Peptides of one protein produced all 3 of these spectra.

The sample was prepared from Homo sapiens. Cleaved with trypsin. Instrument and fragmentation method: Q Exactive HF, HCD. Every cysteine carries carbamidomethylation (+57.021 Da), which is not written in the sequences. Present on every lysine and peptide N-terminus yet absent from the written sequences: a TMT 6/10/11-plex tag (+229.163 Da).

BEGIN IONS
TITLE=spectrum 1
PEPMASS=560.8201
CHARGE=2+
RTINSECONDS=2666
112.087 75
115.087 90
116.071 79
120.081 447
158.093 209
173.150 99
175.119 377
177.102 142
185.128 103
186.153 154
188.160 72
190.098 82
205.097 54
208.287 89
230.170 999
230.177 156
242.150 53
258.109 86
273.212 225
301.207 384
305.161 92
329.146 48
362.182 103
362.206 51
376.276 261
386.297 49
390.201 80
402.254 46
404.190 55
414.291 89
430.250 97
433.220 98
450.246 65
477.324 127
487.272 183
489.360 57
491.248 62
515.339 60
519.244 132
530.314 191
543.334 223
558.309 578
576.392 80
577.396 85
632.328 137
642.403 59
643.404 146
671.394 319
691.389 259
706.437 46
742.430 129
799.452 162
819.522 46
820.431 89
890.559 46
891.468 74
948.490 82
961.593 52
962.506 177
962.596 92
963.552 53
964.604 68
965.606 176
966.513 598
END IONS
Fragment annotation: y1 +R = 175.119, y4 +AGF = 450.246, y7 +GAI = 691.389, y8 +E = 820.431, b1 +A = 301.207, b2 +E = 430.250, b3 +G = 487.272, b4 +A = 558.309, b5 +I = 671.394, b6 +A = 742.430, b7 +G = 799.452, y1-NH3 = 158.093, y2-NH3 = 305.161, y3-NH3 = 362.182, y4-NH3 = 433.220, a1 = 273.212, a2 = 402.254, a4 = 530.314, GAI internal = 242.150, EGA internal = 258.109, imm R-NH3 = 112.087, imm F = 120.081, whole tag = 230.170
Sequence: AEGAIAGFR
Confidence: high, 99%

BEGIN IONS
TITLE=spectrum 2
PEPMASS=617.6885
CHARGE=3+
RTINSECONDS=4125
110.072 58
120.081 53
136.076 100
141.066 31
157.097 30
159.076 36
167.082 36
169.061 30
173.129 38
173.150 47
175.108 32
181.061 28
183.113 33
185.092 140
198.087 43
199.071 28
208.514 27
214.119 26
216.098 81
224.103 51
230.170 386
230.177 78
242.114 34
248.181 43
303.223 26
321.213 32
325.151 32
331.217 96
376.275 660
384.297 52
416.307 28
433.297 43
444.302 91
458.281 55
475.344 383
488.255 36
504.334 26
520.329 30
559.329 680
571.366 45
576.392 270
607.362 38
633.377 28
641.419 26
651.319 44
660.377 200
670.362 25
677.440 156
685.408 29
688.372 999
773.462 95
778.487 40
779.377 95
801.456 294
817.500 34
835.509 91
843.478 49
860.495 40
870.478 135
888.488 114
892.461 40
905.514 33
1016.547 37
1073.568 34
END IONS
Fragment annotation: y1 +K = 376.275, y2 +V = 475.344, y3 +T = 576.392, y4 +T = 677.440, y5 +T = 778.487, y6 +G = 835.509, b1 +T = 331.217, b2 +L = 444.302, b3 +D = 559.329, b4 +E = 688.372, b5 +L = 801.456, b6 +S = 888.488, b7 +Q = 1016.547, b8 +G = 1073.568, y6-H2O = 817.500, b4-H2O = 670.362, b6-H2O = 870.478, a1 = 303.223, a2 = 416.307, a4 = 660.377, a5 = 773.462, a6 = 860.495, GT-H2O internal = 141.066, GT internal = 159.076, SQ-H2O internal = 198.087, SQ internal = 216.098, whole tag = 230.170
Sequence: TLDELSQGTTTVK
Confidence: high, 99%

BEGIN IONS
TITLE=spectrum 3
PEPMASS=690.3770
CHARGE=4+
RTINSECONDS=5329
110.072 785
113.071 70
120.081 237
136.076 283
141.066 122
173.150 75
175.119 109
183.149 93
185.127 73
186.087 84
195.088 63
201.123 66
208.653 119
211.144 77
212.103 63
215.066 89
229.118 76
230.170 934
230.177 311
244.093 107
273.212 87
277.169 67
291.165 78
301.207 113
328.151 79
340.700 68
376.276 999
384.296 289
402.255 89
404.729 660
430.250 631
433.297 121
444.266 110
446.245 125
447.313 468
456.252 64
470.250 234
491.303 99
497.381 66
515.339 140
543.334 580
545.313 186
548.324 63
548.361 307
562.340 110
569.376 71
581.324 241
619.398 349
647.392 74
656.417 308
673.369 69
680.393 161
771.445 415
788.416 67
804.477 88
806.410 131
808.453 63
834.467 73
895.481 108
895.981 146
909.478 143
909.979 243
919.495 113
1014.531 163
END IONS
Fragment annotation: y1 +K = 376.276, y2 +A = 447.313, y3 +T = 548.361, y4 +A = 619.398, y6 +GQ = 804.477, b1 +A = 301.207, b2 +E = 430.250, b3 +I = 543.334, b4 +I = 656.417, b5 +D = 771.445, b7 +QD = 1014.531, b11(2+) = 788.416, b13(2+) +LE = 909.478, a1 = 273.212, a2 = 402.255, a3 = 515.339, GQ internal = 186.087, HG internal = 195.088, ID-CO internal = 201.123, ID internal = 229.118, DQ internal = 244.093, imm H = 110.072, imm Y = 136.076, whole tag = 230.170, b13(2+) iso1 = 909.979
Sequence: AEIIDQDLYERLEHGQATAK
Confidence: high, 99%

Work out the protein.
Epiplakin (EPPK1, P58107).